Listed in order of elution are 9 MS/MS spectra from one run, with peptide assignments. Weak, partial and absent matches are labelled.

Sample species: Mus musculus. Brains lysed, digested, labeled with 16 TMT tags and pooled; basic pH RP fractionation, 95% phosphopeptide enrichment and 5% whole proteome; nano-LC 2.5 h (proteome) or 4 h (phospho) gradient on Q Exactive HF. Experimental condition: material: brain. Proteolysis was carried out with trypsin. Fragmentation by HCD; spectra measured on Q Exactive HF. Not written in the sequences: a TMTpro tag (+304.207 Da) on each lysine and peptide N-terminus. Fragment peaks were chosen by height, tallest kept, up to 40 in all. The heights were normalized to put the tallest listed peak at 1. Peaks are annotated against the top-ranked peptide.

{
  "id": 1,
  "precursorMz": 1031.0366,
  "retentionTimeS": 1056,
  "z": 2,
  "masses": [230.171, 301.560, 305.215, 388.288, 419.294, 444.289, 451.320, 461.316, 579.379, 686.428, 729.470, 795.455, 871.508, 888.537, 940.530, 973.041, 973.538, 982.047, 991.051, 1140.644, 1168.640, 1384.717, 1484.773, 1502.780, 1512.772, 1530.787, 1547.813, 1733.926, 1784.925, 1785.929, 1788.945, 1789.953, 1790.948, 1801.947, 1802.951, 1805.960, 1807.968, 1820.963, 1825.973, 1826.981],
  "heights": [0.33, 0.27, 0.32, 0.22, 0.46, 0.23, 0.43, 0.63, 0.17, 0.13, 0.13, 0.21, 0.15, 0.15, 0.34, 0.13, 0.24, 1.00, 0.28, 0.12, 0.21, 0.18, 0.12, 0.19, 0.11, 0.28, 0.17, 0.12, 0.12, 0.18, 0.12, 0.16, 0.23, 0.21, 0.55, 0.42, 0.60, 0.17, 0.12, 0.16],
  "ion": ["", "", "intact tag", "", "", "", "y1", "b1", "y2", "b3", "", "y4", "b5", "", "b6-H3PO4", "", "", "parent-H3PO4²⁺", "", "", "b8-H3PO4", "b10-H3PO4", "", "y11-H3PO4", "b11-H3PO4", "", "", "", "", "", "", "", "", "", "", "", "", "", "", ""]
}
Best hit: RPQANS[Phospho]VESEQK (0.99)
Error: +1.8 ppm
Backbone bonds with an ion: 6 of 11
Source protein: Serine/threonine-protein kinase MARK1 (Mark1, Q8VHJ5)

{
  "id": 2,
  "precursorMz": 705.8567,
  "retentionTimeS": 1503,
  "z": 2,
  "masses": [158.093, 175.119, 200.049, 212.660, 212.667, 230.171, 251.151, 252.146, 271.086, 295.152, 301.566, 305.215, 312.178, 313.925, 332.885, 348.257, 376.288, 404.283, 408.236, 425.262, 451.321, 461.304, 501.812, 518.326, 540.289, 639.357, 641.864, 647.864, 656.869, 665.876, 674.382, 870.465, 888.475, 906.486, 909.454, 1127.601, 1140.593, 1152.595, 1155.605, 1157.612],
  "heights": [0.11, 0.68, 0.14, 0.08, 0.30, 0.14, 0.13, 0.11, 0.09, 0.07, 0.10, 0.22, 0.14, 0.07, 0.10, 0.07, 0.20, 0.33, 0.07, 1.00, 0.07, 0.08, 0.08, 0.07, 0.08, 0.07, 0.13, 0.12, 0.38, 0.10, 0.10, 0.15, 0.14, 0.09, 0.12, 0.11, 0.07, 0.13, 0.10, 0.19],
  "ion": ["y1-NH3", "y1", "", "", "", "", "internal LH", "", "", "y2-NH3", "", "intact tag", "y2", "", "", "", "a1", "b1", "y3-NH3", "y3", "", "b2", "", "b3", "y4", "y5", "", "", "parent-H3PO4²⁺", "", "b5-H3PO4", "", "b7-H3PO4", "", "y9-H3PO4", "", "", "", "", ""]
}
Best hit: VGGSS[Phospho]VDLHR (0.55) / VGGS[Phospho]SVDLHR (0.45)

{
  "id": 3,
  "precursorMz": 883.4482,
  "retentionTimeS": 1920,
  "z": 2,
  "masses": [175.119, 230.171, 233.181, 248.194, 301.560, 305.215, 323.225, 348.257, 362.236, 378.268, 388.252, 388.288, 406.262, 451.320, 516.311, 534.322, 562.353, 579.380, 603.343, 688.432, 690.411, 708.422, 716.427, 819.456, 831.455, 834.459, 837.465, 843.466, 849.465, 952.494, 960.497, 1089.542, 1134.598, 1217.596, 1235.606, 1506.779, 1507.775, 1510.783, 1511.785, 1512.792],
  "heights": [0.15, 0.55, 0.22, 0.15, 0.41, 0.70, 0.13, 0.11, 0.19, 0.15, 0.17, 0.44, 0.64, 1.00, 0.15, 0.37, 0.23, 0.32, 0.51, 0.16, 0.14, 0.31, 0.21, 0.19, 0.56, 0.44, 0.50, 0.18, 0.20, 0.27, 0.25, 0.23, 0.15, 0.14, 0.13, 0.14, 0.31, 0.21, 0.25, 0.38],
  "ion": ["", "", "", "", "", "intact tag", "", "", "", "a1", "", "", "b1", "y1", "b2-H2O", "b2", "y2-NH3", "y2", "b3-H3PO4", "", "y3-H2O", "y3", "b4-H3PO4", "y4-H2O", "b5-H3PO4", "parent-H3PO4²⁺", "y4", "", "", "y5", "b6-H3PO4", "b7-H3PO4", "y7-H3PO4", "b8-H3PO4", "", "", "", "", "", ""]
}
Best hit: TQS[Phospho]LDEEQK (0.99)
Error: +1.5 ppm
Backbone bonds with an ion: 7 of 8
Source protein: Family with sequence similarity 184, member A (Fam184a, E9PW83)

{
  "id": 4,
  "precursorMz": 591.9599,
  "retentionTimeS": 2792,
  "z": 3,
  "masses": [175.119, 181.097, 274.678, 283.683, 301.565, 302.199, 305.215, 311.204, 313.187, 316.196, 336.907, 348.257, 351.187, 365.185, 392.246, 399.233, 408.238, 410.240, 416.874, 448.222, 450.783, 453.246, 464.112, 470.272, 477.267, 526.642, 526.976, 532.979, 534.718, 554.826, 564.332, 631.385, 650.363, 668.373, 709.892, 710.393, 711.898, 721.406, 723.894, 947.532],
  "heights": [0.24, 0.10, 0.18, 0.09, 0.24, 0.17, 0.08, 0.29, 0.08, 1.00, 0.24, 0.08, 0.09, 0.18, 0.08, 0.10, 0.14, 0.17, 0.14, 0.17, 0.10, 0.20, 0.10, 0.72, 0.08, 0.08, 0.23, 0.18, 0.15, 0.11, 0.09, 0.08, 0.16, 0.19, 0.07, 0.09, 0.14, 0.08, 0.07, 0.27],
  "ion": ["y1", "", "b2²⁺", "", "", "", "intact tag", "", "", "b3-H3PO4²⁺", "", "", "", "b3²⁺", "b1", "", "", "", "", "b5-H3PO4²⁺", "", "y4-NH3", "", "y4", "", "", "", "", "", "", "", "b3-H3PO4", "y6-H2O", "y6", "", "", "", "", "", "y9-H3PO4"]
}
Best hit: SRT[Phospho]PS[Phospho]LPTPPTR (0.85) / SRT[Phospho]PSLPT[Phospho]PPTR (0.10)
Error: +1.7 ppm
Backbone bonds with an ion: 6 of 11
Source protein: Microtubule-associated protein tau (Mapt, P10637)

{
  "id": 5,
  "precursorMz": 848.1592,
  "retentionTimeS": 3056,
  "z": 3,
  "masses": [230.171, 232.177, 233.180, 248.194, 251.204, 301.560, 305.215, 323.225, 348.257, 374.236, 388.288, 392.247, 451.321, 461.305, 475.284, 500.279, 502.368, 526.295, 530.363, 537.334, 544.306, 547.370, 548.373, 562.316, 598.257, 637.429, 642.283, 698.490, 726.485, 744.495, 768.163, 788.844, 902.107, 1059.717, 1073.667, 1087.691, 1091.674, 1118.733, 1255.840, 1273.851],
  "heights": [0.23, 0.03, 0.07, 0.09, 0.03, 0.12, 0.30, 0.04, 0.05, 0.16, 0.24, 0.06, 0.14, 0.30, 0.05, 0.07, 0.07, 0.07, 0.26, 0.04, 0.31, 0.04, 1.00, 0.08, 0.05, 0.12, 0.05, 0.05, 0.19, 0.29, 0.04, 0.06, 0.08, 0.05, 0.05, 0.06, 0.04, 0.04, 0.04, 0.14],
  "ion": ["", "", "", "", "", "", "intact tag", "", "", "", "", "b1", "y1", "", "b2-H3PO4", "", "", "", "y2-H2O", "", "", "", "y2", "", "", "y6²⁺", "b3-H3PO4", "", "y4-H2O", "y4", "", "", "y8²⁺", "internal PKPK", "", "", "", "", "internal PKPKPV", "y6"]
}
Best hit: ST[Phospho]S[Phospho]PKPKPVPK (0.70) / S[Phospho]TS[Phospho]PKPKPVPK (0.25)
Source protein: E3 ubiquitin-protein ligase MYCBP2 (Mycbp2, Q7TPH6)

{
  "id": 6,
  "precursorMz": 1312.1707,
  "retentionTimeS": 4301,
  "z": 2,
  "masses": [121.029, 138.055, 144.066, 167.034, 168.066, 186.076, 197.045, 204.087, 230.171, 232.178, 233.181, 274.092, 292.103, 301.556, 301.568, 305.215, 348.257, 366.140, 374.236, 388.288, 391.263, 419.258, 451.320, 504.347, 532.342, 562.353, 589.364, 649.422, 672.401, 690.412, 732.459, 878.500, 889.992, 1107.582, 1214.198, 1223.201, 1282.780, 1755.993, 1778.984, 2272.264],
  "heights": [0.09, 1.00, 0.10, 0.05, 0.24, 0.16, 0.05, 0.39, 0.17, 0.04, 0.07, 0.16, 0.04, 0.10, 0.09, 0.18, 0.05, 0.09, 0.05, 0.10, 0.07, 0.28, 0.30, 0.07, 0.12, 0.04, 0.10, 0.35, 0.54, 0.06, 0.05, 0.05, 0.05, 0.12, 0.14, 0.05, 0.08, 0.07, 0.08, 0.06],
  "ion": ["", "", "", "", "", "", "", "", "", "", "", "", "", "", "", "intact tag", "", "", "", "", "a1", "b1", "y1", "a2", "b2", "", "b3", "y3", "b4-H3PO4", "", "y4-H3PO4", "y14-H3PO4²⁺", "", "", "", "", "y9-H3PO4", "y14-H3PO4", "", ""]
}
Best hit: NLGT[Phospho]PTSSTPRPSIT[Phospho]PTK (0.75) / NLGT[Phospho]PTSSTPRPS[Phospho]ITPTK (0.05)

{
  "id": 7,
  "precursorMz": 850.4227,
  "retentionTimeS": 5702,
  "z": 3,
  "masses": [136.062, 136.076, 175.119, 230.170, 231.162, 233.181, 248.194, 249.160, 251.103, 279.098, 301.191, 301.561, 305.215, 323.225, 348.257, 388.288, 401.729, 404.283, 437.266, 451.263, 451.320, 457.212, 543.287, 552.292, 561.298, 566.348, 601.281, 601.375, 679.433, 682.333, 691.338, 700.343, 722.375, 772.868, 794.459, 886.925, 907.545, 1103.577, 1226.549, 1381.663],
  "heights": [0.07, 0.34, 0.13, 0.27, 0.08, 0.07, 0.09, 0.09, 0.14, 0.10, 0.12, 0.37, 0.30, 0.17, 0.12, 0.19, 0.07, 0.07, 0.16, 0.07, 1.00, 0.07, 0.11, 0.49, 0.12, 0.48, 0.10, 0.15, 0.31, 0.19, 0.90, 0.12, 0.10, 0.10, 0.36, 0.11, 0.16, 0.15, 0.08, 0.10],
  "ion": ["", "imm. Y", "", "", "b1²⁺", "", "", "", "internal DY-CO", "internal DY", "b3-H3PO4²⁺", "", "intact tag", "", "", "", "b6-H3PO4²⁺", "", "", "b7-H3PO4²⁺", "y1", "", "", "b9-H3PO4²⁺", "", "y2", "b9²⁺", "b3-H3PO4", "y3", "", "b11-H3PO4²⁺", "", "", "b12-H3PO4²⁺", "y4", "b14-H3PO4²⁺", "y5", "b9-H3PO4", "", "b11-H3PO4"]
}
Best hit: RAS[Phospho]GSGVSDYDYLDLDK (0.95)
Error: +4.7 ppm
Backbone bonds with an ion: 7 of 16
Source protein: E3 ubiquitin-protein ligase TRIM9 (Trim9, Q8C7M3)

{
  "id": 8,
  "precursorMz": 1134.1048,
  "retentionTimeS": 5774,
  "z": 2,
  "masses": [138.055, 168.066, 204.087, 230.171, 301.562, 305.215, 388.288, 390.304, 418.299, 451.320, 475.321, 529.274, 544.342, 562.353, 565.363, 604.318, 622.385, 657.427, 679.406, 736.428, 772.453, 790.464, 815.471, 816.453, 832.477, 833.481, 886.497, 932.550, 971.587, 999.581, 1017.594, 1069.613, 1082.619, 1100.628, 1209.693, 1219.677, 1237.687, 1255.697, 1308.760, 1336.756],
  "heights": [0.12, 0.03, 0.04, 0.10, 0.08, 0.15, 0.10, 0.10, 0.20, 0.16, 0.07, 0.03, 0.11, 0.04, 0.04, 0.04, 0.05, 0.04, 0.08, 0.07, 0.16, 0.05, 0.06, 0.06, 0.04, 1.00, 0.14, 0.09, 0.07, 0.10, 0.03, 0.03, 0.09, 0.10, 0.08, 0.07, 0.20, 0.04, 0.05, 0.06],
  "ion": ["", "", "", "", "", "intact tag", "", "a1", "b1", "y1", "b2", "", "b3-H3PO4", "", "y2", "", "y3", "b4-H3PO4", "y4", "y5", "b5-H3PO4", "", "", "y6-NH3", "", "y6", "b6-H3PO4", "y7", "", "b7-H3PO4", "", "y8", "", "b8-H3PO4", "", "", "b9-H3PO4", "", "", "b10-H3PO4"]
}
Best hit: IGS[Phospho]LDNITHVPGGGNK (0.85) / IGSLDNIT[Phospho]HVPGGGNK (0.15)
Error: -0.8 ppm
Backbone bonds with an ion: 10 of 15
Source protein: Microtubule-associated protein tau (Mapt, P10637)

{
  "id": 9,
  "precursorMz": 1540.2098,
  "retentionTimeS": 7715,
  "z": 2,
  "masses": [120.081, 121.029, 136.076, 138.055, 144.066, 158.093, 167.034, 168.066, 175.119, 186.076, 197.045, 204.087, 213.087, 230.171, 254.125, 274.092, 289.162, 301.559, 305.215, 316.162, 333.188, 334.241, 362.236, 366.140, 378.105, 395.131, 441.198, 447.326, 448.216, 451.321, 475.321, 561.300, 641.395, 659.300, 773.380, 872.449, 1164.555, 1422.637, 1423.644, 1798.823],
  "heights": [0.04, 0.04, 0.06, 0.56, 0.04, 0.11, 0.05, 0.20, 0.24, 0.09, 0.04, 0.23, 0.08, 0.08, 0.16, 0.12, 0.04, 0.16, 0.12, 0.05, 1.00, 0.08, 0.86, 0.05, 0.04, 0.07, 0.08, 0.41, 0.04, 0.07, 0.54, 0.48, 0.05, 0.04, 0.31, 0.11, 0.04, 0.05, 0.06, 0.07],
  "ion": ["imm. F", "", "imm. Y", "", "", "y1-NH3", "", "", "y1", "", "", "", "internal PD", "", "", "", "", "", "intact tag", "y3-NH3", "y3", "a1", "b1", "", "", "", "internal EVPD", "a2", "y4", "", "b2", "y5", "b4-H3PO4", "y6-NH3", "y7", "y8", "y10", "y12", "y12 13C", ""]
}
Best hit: GLPS[Phospho]NNSLDFLDEEYEVPDLDGTR (0.70) / GLPSNNS[Phospho]LDFLDEEYEVPDLDGTR (0.20)